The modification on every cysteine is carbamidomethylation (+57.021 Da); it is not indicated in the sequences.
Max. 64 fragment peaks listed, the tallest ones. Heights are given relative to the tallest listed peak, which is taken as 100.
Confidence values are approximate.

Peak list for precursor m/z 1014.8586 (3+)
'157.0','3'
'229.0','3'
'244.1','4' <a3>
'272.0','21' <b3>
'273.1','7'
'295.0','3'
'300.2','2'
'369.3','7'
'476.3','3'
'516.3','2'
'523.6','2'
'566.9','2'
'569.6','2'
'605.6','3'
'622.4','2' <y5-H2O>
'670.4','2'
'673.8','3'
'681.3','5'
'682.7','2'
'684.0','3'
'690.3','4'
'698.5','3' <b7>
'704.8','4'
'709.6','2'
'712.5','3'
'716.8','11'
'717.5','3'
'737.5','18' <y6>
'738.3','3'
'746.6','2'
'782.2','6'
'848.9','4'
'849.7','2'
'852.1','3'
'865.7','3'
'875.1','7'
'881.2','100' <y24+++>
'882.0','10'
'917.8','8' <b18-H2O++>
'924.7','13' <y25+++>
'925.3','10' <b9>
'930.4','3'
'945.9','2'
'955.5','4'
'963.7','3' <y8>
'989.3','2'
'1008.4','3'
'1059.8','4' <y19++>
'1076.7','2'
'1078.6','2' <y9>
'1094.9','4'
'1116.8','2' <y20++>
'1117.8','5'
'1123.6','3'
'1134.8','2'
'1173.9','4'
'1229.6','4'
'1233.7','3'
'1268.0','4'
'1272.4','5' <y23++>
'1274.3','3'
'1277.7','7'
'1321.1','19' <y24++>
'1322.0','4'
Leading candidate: DGVMPPTLNLDNPSVETAIDLIPHEAKR
Probability: 90%
Competing matches: none
Modified residues: none; Elemental formula: C132H216N36O44S; Theoretical neutral mass: 3041.5492 Da; Precursor mass error: +1.6 ppm; Share of listed intensity explained: 54%; Bonds covered: 9 of 27; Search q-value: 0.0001; Observed mass: 3041.554 Da

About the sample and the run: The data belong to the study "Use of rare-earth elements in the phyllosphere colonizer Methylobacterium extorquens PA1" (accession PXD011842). Source species: Methylorubrum extorquens PA1. Recorded for this sample: strain: PA1; material: bacterial cells. Proteolytic enzyme: trypsin. The peptide ions were fragmented by HCD; the mass spectrometer was Orbitrap Fusion. Fragments were measured at unit resolution, so match them within 0.5 m/z.